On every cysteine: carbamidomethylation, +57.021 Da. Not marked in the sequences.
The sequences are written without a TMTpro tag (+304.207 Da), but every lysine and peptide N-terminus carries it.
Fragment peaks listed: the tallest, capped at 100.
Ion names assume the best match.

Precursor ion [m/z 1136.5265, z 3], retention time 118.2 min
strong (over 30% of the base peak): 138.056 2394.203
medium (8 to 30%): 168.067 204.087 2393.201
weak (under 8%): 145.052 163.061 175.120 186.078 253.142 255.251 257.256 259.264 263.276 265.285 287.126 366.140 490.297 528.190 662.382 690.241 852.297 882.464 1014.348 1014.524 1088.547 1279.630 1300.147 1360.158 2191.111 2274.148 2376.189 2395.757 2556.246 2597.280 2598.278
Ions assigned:
y1 +R 175.120
y4 +TLT 490.297
y6 +TA 662.382
y8 +GY 882.464
oxonium HexNAc fragment 138.056
oxonium HexNAc-2H2O 168.067
oxonium HexNAc-H2O 186.078
oxonium HexNAc 204.087
oxonium HexHexNAc 366.140
oxonium Hex2HexNAc 528.190
Y0 2191.111
Y1 2394.203
Y2 2597.280
Y2 iso1 2598.278
Leading candidate: LEN[+1216.4229]LSSTEMGYTATLTR - strong, 90%
Modified residues: an N-glycan of composition HexNAc2Hex5 on N3
Elemental formula: C133[13C]7H232N24[15N]2O68S
Monoisotopic mass: 3406.5392 Da
Bonds covered: 4 of 16
Measured neutral mass: 3406.558 Da

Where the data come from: This sample is of Cricetulus griseus origin. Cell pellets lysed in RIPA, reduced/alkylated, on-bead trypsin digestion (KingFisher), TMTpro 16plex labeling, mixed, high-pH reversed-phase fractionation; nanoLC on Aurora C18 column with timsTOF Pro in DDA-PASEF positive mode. The sample: run type: fraction series; strain: CHO-K1 GS; material: cells; extract: tryptic peptides, high pH reversed-phase fraction; fraction: fraction 2. Enzymatic digestion was performed using trypsin. The mass spectrometer used for acquisition was timsTOF Pro.